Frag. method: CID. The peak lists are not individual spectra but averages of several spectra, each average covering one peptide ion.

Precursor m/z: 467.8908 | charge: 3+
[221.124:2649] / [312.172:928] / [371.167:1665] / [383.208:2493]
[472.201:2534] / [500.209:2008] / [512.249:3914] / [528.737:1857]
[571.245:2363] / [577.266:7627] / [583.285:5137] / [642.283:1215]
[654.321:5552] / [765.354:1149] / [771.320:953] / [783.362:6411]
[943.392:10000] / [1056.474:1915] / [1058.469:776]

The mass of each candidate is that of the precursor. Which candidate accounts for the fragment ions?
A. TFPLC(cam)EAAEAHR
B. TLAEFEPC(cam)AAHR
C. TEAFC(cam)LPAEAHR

Selected: A, TFPLC(cam)EAAEAHR. For the b and y ions, the match counts are 11 for A, 2 for B and 4 for C.

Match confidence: almost certain, 99%
Marked peaks: 312.172 y2; 383.208 y3; 512.249 y4; 583.285 y5; 654.321 y6; 783.362 y7; 943.392 y8; 472.201 y8++; 1056.474 y9; 528.737 y9++; 577.266 y10++; 765.354 y7-H2O; 642.283 y11-NH3++; 221.124 a2; 371.167 int PLC(cam); 500.209 int PLC(cam)E; 571.245 int PLC(cam)EA